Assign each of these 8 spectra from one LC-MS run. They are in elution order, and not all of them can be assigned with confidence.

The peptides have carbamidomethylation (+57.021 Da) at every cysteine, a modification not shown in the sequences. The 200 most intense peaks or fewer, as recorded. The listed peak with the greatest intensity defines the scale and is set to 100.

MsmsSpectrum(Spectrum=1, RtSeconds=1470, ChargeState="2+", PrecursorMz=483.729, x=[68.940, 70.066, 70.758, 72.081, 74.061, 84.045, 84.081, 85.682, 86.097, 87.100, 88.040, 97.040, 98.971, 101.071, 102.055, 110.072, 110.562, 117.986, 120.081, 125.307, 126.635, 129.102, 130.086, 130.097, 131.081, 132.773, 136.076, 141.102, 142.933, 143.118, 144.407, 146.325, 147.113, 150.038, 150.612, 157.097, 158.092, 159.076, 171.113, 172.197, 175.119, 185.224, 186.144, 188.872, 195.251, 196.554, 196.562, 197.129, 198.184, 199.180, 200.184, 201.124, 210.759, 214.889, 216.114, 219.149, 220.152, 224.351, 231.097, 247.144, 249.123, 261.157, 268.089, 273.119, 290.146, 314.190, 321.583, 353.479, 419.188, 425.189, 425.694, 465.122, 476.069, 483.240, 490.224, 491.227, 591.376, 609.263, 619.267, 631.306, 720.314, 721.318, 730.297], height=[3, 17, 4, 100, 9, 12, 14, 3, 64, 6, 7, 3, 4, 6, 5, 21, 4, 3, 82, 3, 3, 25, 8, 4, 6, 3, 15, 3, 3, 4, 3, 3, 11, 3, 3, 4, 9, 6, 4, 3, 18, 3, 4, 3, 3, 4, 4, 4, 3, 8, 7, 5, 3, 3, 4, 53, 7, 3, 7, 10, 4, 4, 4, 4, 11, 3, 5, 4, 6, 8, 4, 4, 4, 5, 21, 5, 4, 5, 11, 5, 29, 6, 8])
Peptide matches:
#1 VFTEAEDR, 0.99
Residues whose order the peaks leave open: V1-F2
Peak assignments: 175.119: y1; 290.146: y2; 419.188: y3; 490.224: y4; 619.267: y5; 720.314: y6; 247.144: b2; 158.092: y1-NH3; 273.119: y2-NH3; 425.189: y7-H2O(2+); 219.149: a2; 231.097: TE internal; 249.123: FT internal; 72.081: V immonium; 74.061: T immonium; 84.045: E-H2O immonium; 88.040: D immonium; 102.055: E immonium; 120.081: F immonium; 220.152: a2 13C; 425.694: y7-H2O(2+) 13C; 491.227: y4 13C; 721.318: y6 13C

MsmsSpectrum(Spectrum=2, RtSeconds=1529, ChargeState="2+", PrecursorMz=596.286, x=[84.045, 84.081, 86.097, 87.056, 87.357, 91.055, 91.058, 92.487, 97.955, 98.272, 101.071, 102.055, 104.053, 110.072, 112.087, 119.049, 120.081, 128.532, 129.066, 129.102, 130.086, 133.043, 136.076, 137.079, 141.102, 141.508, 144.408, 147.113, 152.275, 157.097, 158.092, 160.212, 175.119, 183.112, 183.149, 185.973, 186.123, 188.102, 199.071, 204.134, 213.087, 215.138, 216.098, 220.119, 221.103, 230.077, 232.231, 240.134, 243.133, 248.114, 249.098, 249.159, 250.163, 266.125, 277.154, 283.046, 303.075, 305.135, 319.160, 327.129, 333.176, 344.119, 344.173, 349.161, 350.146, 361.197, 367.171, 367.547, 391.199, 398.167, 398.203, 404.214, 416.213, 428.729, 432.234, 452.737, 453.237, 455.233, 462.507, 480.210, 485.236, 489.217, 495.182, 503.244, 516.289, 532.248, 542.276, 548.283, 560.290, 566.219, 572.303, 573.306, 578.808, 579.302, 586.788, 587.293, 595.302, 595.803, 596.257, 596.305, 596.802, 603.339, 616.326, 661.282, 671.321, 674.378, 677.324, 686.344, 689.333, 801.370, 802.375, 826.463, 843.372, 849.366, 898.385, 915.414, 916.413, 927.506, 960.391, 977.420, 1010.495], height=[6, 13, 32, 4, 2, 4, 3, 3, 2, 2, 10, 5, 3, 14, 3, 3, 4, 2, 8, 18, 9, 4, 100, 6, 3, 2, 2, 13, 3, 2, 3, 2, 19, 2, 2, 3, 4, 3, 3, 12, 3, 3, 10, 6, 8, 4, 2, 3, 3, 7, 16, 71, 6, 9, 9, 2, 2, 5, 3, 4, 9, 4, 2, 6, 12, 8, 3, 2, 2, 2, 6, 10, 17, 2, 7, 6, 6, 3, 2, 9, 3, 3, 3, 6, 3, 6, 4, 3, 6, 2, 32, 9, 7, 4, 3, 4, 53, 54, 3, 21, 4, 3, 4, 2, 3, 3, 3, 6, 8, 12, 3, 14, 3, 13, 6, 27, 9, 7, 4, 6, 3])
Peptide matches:
#1 YLNDNPAAGEK, 0.98
Residues whose order the peaks leave open: Y1-L2, P6-A7, G9-E10
Peak assignments: 147.113: y1; 333.176: y3; 404.214: y4; 572.303: y6; 686.344: y7; 801.370: y8; 915.414: y9; 277.154: b2; 391.199: b3; 129.102: y1-H2O; 130.086: y1-NH3; 898.385: y9-NH3; 1010.495: y10-H2O; 249.159: a2; 101.071: AG-CO internal; 129.066: AG internal; 230.077: ND internal; 240.134: PAA internal; 327.129: DNP internal; 344.119: NDN internal; 398.167: DNPA internal; 84.045: E-H2O immonium; 84.081: K-NH3 immonium; 86.097: L/I immonium; 87.056: N immonium; 102.055: E immonium; 136.076: Y immonium; 137.079: Y immonium 13C; 250.163: a2 13C; 573.306: y6 13C; 802.375: y8 13C; 916.413: y9 13C
Probable co-eluting peptide: QHTPILSPDGK (2+), giving 204.134: y2; 266.125: b2; 319.160: y3; 367.171: b3; 416.213: y4; 503.244: y5; 616.326: y6; 826.463: y8; 927.506: y9

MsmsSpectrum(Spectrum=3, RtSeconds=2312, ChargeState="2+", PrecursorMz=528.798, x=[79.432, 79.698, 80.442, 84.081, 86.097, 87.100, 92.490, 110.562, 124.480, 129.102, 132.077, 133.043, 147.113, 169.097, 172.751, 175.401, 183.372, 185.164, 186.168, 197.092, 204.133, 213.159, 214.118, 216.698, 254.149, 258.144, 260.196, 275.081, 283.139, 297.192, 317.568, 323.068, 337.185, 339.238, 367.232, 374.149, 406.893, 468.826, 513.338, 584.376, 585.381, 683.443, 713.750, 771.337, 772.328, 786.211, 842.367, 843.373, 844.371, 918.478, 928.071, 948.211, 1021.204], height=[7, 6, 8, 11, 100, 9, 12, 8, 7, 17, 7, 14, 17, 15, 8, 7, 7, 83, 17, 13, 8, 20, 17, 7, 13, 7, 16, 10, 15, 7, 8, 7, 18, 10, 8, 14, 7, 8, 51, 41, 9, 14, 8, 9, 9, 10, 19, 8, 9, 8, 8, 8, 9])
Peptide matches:
#1 VNCVAPGVIK, 0.99
Residues whose order the peaks leave open: V1-N2, P6-V8
Peak assignments: 147.113: y1; 260.196: y2; 513.338: y5; 584.376: y6; 683.443: y7; 214.118: b2; 374.149: b3; 129.102: y1-H2O; 197.092: b2-NH3; 254.149: PGV internal; 367.232: PGVI internal; 84.081: K-NH3 immonium; 86.097: L/I immonium; 133.043: C(cam) immonium; 87.100: L/I immonium 13C; 585.381: y6 13C

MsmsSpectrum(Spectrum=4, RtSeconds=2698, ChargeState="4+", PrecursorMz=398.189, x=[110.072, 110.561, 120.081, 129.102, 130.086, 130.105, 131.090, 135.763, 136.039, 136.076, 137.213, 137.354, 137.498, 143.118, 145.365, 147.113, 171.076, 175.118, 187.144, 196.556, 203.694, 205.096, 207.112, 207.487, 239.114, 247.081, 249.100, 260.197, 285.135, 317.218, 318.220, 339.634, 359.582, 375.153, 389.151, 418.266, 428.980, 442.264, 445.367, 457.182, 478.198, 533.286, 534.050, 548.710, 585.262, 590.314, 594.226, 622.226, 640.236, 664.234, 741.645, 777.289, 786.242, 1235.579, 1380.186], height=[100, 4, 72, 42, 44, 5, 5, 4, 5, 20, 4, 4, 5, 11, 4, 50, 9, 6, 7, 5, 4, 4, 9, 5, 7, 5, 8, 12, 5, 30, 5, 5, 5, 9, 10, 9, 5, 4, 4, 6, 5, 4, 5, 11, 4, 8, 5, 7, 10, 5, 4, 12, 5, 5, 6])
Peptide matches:
#1 NTHESFHFGDTGLK, 0.90
Residues whose order the peaks leave open: N1-F8, G9-D10
Peak assignments: 147.113: y1; 260.197: y2; 317.218: y3; 418.266: y4; 590.314: y6; 129.102: y1-H2O; 130.086: y1-NH3; 205.096: FG internal; 239.114: TH internal; 285.135: FH internal; 457.182: HFGD internal; 110.072: H immonium; 120.081: F immonium; 130.105: y1-H2O 13C; 131.090: y1-NH3 13C; 318.220: y3 13C

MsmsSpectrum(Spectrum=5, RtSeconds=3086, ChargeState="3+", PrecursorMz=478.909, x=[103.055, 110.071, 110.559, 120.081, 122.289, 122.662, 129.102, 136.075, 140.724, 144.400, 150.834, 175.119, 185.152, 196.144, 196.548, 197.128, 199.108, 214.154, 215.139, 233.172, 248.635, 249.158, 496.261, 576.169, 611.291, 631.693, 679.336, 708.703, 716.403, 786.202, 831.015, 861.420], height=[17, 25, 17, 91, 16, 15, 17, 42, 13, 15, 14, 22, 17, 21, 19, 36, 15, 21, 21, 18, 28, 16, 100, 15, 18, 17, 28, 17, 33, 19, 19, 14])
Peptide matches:
#1 ELFPSLHDPHSR, 0.90
Residues whose order the peaks leave open: E1-S5, L6-H7, P9-S11
Peak assignments: 175.119: y1; 496.261: y4; 248.635: y4(2+); 611.291: y5; 861.420: y7; 215.139: a2; 110.071: H immonium; 120.081: F immonium

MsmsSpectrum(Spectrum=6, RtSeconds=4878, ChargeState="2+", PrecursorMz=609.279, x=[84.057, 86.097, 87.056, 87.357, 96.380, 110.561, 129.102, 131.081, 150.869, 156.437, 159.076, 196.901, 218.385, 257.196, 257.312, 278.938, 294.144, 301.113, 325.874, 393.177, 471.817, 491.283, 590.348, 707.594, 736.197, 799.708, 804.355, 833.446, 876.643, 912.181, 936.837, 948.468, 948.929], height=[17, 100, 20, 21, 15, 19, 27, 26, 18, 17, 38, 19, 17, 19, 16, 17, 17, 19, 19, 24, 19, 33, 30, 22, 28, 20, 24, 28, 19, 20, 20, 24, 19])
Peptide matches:
#1 GENLTYFMDK, 0.90
Residues whose order the peaks leave open: G1-N3, T5-F7, M8-K10
Peak assignments: 393.177: y3; 804.355: y6; 301.113: b3; 129.102: y1-H2O; 159.076: a2; 86.097: L/I immonium; 87.056: N immonium

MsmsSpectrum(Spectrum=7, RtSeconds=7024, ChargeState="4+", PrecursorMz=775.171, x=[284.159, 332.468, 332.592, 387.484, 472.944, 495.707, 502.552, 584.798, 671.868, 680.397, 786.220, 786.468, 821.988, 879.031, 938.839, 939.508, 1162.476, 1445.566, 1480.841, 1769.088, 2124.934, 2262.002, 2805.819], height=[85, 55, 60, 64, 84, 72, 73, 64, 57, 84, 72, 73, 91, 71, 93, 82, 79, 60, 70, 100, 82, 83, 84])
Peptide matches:
#1 SPVPVSDYLSCHLALVPAHAIVTRPEIR, 0.60
Peak assignments: 680.397: y12(2+); 786.468: y14(2+); 821.988: y15(2+); 938.839: y25(3+); 284.159: b3

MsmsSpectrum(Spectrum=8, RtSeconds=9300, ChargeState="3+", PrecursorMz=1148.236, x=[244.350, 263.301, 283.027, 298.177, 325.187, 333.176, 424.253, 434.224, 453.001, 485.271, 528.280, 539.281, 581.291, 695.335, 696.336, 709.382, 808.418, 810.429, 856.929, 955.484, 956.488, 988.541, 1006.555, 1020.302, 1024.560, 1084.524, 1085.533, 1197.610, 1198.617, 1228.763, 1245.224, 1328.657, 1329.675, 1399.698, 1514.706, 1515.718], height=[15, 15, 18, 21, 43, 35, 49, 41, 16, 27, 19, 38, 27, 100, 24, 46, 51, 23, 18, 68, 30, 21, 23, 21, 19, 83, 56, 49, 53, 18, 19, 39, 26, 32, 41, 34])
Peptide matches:
#1 TTLPQVVDAVTSSQTEASLDAMLEFLNFTDAK, 0.90
Residues whose order the peaks leave open: T1-V10, T11-L19, D30-K32
Peak assignments: 333.176: y3; 434.224: y4; 581.291: y5; 695.335: y6; 808.418: y7; 955.484: y8; 1084.524: y9; 1197.610: y10; 1328.657: y11; 1399.698: y12; 1514.706: y13; 1024.560: b10; 298.177: b3-H2O; 1006.555: b10-H2O; 325.187: PQV internal; 424.253: PQVV internal; 539.281: PQVVD internal; 696.336: y6 13C; 956.488: y8 13C; 1085.533: y9 13C; 1198.617: y10 13C; 1515.718: y13 13C

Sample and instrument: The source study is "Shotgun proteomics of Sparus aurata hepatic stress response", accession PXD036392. The sample derives from Sparus aurata. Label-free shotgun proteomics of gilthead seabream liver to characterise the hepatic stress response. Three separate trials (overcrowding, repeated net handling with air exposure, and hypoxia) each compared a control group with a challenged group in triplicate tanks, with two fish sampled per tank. Experimental condition: material: liver; trial: net handling; time: 45 days. Proteolytic enzyme: trypsin. Instrument used: Q Exactive.